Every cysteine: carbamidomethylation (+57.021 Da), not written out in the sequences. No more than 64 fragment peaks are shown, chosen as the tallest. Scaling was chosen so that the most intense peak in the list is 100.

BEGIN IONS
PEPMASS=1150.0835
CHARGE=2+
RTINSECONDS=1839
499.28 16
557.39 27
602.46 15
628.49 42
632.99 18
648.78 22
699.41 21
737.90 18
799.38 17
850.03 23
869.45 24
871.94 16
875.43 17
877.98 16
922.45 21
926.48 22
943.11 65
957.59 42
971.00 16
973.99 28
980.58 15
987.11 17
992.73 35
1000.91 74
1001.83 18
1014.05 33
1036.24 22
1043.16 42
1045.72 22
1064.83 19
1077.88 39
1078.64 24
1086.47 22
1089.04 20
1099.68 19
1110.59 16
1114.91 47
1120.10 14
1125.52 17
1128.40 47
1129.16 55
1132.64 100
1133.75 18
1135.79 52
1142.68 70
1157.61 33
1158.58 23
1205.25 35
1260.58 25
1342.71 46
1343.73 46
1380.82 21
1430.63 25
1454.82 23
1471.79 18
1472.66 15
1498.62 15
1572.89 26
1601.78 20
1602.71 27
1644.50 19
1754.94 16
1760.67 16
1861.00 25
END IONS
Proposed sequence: TLAEINASRADAEEEAATRIPA
Match confidence: 0.99
Modified residues: none; Molecular formula: C95H159N29O37; Calculated mass: 2298.1452 Da; Error: +3.2 ppm; Matched intensity: 31%; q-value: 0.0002; Measured neutral mass: 2298.152 Da; Order not fixed by the main ion series: A3-E4, I5-R9, A10-D11, A12-E13, T18-A22
Fragment assignments: 557.39 (y5); 628.49 (y6); 699.41 (y7); 957.59 (y9); 1157.61 (y11); 1343.73 (y13); 943.11 (y18++); 1043.16 (y20++); 1099.68 (y21++); 1142.68 (b11); 1342.71 (b13); 1471.79 (b14); 871.94 (b17++); 1754.94 (y17-NH3); 1454.82 (b14-NH3); 1158.58 (y11 isotope); 1472.66 (b14 isotope)

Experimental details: Sample source (organism): Rattus norvegicus. For digestion, trypsin was used. Spectrometer: LTQ Orbitrap Velos. Fragment masses are of low resolution, good to about 0.5 m/z.